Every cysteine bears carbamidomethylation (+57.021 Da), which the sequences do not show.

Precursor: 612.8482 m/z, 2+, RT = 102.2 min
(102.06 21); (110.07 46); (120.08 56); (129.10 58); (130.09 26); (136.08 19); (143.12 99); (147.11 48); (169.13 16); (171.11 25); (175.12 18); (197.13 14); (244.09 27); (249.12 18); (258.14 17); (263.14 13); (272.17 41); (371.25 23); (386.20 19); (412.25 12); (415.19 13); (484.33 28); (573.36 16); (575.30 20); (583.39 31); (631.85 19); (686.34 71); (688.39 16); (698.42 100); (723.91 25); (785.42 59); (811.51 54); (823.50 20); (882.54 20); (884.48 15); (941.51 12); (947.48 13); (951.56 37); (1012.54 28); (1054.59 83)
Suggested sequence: GLDGAIDVIVPR (confidence 99%)
Modifications: none
Monoisotopic mass: 1223.6874 Da
Mass error: -4.5 ppm
Backbone bonds with an ion: 8 of 11
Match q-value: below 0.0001
Precursor neutral mass: 1223.682 Da
Stretches of unproven order: G1-L2, D3-G4, I9-V10
Assignments: 698.42 is y(6), 143.12 is a(2), 1054.59 is y(10), 811.51 is y(7), 272.17 is y(2), 583.39 is y(5), 484.33 is y(4), 244.09 is DGA internal, 171.11 is b(2), 882.54 is y(8), 175.12 is y(1), 258.14 is a(3), 169.13 is VP-CO internal, 197.13 is VP internal

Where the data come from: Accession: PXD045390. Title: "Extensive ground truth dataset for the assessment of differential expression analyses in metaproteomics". The protein sample was treated with trypsin for digestion. How were the spectra acquired? On Orbitrap Exploris 480, using HCD.